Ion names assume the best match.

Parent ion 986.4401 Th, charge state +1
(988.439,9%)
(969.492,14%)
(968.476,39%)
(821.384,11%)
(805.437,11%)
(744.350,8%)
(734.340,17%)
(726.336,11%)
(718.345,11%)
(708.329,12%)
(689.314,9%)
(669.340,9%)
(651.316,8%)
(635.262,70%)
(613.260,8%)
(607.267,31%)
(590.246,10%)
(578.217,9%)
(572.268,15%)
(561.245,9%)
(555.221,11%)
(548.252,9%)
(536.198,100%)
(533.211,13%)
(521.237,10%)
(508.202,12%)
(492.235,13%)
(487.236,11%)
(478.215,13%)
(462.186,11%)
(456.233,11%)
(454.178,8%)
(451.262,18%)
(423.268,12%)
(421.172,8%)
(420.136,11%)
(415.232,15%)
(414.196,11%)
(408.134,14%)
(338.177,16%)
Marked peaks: 408.13 -> b3; 421.17 -> int(YEAG); 451.26 -> y4; 508.20 -> a5; 536.20 -> b5; 607.27 -> a6; 635.26 -> b6; 708.33 -> y7; 734.34 -> b7; 821.38 -> b8
Shortlist:
  DYEAGVVSF: near certain, 99%
Modifications: none; Calculated mass: 985.4393 Da; Precursor mass error: -6.5 ppm; Explained intensity: 45%; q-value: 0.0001; Measured neutral mass: 985.433 Da; Residues the ladder does not order: D1-Y2, A4-G5

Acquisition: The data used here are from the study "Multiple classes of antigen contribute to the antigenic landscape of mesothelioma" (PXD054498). Source species: Homo sapiens. Recorded for this sample: material: pleural effusion cells; clinical group: epithelioid malignant pleural mesothelioma; extract: HLA class I peptides (W6/32 immunoprecipitation). Peptides analyzed as is, no protease digest. Measurements were performed with Bruker Daltonics timsTOF series as the instrument.